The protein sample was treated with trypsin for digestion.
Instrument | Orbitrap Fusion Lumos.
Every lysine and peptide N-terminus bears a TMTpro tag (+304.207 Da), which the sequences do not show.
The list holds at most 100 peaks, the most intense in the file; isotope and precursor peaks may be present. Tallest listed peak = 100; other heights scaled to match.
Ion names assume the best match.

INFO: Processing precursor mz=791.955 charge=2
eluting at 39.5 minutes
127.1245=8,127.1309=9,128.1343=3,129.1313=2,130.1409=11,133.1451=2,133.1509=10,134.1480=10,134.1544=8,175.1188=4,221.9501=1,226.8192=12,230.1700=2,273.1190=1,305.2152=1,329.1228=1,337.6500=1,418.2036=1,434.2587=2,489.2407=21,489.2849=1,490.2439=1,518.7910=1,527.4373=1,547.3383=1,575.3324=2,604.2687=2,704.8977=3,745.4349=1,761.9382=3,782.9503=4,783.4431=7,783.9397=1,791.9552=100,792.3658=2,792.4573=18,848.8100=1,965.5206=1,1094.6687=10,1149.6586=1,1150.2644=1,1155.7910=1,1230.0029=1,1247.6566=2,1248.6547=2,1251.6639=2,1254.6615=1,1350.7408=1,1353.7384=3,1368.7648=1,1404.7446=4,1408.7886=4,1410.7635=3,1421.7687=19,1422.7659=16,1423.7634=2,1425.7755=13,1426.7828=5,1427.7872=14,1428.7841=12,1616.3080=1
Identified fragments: 175.1188 -> y(1) +R | 418.2036 -> y(4) +GAD | 489.2407 -> y(5) +A | 604.2687 -> y(6) +D | 518.7910 -> y(7)^2 +K | 1149.6586 -> y(8) +L | 575.3324 -> y(8)^2 | 434.2587 -> b(1) +E | 547.3383 -> b(2) +L | 1094.6687 -> b(4) +KD | 1408.7886 -> b(8) | 704.8977 -> b(8)^2 | 273.1190 -> y(2)-17 | 782.9503 -> p-18^2 | 783.4431 -> p-17^2 | 791.9552 -> p^2 | 305.2152 -> tag ion | 127.1245 -> reporter | 127.1309 -> reporter | 128.1343 -> reporter | 129.1313 -> reporter | 130.1409 -> reporter | 133.1451 -> reporter | 133.1509 -> reporter | 134.1480 -> reporter | 134.1544 -> reporter | 490.2439 -> y(5) isotope | 783.9397 -> p-17^2 isotope | 792.4573 -> p^2 isotope
Suggested sequence: ELKDAGADR
Probability correct: 0.99
Alternative assignments: nothing close
Modified residues: only the fixed ones | Formula: C55[13C]14H117N15[15N]4O22 | Intensity explained: 65% | Order not fixed by the main ion series: G6-D8